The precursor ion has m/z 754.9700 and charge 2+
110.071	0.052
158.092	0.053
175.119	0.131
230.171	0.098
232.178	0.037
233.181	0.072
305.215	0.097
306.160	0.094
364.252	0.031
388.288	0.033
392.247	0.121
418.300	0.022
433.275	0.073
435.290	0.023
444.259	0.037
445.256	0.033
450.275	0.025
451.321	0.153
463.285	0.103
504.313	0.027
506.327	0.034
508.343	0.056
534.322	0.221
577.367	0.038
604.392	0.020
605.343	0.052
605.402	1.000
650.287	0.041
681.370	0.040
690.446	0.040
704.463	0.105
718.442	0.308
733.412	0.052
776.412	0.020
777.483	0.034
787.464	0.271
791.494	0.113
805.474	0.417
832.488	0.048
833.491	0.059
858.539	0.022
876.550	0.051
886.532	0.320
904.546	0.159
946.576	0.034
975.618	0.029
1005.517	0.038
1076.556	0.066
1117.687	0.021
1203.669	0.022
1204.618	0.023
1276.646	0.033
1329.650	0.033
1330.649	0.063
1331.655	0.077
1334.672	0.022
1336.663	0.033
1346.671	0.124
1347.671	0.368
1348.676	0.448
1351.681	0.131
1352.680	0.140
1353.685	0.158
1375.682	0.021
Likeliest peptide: [+304.2071]-SAAALSVPGK[+304.2071] (99%)
Elemental formula: C55[13C]14H119N13[15N]4O19
Calculated mass: 1507.9219 Da
Intensity explained: 55%
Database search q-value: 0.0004
Observed mass: 1507.925 Da
Stretches of unproven order: A4-L5
Fragment assignments: {"305.215": "cleaved tag", "364.252": "a1", "392.247": "b1", "435.290": "a2", "451.321": "y1", "463.285": "b2", "506.327": "a3", "508.343": "y2", "534.322": "b3", "605.402": "y3", "690.446": "a5", "704.463": "y4", "718.442": "b5", "777.483": "a6", "787.464": "b6-H2O", "791.494": "y5", "805.474": "b6", "876.550": "a7", "886.532": "b7-H2O", "904.546": "b7", "975.618": "y7", "1117.687": "y9"}

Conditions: The sample analysed here came from Homo sapiens. Recorded for this sample: material: cells. Proteins were cut into peptides with trypsin. Fragmented by HCD.